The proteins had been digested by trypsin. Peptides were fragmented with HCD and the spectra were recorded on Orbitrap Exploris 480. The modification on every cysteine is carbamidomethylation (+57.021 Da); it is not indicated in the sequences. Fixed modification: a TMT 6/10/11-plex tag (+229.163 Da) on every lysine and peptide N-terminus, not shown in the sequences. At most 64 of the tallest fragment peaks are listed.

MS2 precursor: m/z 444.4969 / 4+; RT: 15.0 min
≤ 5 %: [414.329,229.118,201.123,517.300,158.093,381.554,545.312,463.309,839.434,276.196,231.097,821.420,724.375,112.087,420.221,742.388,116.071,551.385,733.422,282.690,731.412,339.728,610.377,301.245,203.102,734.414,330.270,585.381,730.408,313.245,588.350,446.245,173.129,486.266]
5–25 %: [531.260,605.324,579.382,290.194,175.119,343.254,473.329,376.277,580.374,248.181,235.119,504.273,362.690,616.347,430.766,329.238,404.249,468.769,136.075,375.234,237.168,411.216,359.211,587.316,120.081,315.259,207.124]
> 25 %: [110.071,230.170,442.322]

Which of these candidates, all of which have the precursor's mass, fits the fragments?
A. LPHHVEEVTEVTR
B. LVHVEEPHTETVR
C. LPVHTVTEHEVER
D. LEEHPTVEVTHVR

Chosen: B (LVHVEEPHTETVR). Matched b and y ion counts: 5 for A, 15 for B, 2 for C and 2 for D.

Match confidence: confident, 99%
Fragment matches: H immonium 110.071, R-17 immonium 112.087, y1-17 158.093, int. TV-28 173.129, y1 175.119, int. TV 201.123, int. TE-28 203.102, int. PH-28 207.124, int. VE 229.118, intact tag 230.170, int. TE 231.097, int. PH 235.119, b3^2+ 290.194, a1 315.259, b4^2+ 339.728, b1 343.254, y6-18^2+ 362.690, y3 375.234, b5^2+ 404.249, y7-18^2+ 411.216, a2 414.329, y7^2+ 420.221, b2 442.322, b6^2+ 468.769, y4-18 486.266, y4 504.273, b7^2+ 517.300, a3 551.385, b3 579.382, y5-18 587.316, y5 605.324, y6-18 724.375, y6 742.388, y7-18 821.420, y7 839.434